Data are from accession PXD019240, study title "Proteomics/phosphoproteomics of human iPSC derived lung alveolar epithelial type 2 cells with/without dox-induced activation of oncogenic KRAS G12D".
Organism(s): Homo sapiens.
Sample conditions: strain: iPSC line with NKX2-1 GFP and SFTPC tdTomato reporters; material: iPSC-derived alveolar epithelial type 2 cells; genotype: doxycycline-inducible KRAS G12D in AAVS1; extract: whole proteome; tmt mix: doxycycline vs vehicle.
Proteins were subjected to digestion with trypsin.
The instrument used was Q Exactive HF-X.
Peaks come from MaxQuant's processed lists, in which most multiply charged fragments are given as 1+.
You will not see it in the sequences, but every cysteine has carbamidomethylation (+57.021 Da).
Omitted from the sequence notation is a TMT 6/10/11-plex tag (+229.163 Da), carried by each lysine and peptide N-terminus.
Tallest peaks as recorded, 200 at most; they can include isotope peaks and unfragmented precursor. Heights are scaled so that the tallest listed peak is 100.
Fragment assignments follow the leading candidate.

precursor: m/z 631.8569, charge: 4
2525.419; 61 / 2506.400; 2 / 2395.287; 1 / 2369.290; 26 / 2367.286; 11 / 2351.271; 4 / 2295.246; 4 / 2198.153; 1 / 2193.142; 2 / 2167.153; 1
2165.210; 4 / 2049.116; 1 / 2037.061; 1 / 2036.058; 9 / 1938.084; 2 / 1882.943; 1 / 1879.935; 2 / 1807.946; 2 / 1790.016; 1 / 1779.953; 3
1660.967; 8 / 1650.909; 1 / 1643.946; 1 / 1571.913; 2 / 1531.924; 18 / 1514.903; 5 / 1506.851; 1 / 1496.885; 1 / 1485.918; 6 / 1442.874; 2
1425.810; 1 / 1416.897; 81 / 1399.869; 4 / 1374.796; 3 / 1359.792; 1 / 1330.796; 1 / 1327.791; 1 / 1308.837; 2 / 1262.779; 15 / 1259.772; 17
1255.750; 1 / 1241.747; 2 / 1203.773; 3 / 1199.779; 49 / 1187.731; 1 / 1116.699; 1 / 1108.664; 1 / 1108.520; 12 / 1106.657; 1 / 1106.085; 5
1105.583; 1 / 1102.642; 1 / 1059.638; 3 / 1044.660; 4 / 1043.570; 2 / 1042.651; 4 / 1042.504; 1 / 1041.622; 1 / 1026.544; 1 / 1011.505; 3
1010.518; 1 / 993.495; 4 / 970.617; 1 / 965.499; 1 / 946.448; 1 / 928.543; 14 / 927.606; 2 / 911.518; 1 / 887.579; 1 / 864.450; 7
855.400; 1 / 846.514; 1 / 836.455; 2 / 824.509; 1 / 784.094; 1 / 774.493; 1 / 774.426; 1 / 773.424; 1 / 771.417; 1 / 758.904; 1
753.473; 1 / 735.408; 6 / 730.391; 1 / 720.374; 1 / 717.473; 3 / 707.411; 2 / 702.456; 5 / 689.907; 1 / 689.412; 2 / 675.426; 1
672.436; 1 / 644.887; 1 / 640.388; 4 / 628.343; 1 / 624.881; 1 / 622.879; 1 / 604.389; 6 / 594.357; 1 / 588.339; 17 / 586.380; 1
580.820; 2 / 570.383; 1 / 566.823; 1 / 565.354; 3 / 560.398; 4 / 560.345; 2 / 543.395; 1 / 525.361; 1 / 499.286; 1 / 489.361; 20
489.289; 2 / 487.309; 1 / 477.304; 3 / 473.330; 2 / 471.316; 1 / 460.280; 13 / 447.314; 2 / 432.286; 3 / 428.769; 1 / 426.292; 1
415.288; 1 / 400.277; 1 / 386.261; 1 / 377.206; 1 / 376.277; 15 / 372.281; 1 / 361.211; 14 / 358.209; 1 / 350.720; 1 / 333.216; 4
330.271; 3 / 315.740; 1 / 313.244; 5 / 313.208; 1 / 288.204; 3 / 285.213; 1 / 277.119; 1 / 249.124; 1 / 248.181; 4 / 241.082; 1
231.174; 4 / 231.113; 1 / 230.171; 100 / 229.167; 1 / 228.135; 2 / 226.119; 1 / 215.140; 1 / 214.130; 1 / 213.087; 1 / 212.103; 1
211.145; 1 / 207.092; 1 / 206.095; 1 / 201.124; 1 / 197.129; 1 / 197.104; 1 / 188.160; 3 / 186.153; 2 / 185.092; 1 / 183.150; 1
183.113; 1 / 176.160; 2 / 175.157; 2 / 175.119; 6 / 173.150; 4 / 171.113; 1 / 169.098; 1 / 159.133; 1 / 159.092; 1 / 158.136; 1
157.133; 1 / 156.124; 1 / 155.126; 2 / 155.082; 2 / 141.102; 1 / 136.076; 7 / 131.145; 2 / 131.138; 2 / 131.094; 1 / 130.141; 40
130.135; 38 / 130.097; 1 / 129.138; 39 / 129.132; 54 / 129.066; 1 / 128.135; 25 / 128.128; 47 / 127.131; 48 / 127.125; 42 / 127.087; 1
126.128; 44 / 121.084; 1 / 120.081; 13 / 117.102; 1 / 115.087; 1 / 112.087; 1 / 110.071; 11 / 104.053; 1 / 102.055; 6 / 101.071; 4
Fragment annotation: 230.171 (tag ion); 1416.897 (y8); 129.132 (tag reporter); 127.131 (tag reporter); 128.128 (tag reporter); 126.128 (tag reporter); 127.125 (tag reporter); 130.141 (tag reporter); 129.138 (tag reporter); 130.135 (tag reporter); 128.135 (tag reporter); 489.361 (y2); 1531.924 (y9); 588.339 (b3); 376.277 (y1); 361.211 (b1); 460.280 (b2); 120.081 (imm(F)); 1108.520 (b7); 2036.058 (b13); 1660.967 (y10); 864.450 (b5); 735.408 (b4); 102.055 (imm(E)); 604.389 (y3); 1514.903 (y9-NH3); 333.216 (a1); 101.071 (imm(Q)); 993.495 (b6); 1399.869 (y8-NH3); 231.174 (tag ion iso1); 1203.773 (y6); 717.473 (y4); 1779.953 (a11); 432.286 (a2); 1807.946 (b11); 707.411 (a4); 131.138 (tag reporter); 836.455 (a5); 131.145 (tag reporter); 560.345 (a3); 586.380 (y3-H2O); 1643.946 (y10-NH3); 1790.016 (y11); 104.053 (imm(M)); 121.084 (imm(F) iso1); 112.087 (imm(R-NH3)); 965.499 (a6); 2037.061 (b13 iso1); 846.514 (y5)
Suggested sequence: MVQFEEN[Deamidated]GRKEIDIK
How sure: 99%
Theoretical neutral mass: 2523.3975 Da
Precursor mass error: +0.4 ppm
Matched intensity: 65%
Bonds covered: 13 of 14
Taxon: Homo sapiens
Observed mass: 2523.398 Da
Order not shown by the fragments: G8-R9